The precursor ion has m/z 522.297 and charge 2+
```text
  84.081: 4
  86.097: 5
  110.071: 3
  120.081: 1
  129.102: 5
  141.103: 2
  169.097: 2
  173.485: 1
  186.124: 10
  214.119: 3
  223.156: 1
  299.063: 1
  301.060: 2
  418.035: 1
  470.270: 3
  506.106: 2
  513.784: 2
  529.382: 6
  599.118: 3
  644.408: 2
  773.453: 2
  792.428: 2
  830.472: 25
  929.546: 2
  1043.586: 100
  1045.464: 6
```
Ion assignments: 84.081 is K-17 immonium | 86.097 is L/I immonium | 186.124 is a2 | 214.119 is b2 | 513.784 is precursor-17(2+) | 529.382 is y4 | 644.408 is y5 | 773.453 is y6 | 830.472 is y7 | 929.546 is y8 | 1043.586 is precursor
Call: NVGEDIRKL (prob. 0.99)
Chemical formula: C44H78N14O15
Bond coverage: 5 of 8
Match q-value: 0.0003
Source protein: Eukaryotic initiation factor 4A-III (EIF4A3, P38919)
Species: Homo sapiens
Measured neutral mass: 1042.579 Da
Residues the ladder does not order: I6-L9

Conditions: The biological source of the sample is Homo sapiens. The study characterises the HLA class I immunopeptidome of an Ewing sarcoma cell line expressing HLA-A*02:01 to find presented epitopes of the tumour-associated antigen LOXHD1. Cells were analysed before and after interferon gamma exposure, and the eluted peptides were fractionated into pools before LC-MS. Sample details: run type: fraction series; strain: SK-N-MC expressing HLA-A*02:01; material: cells; health: Ewing sarcoma; treatment: untreated; extract: HLA class I peptides (bb7.2 immunoprecipitation); fraction: 7. Sample preparation did not include digestion with a protease. Measured on Orbitrap Fusion.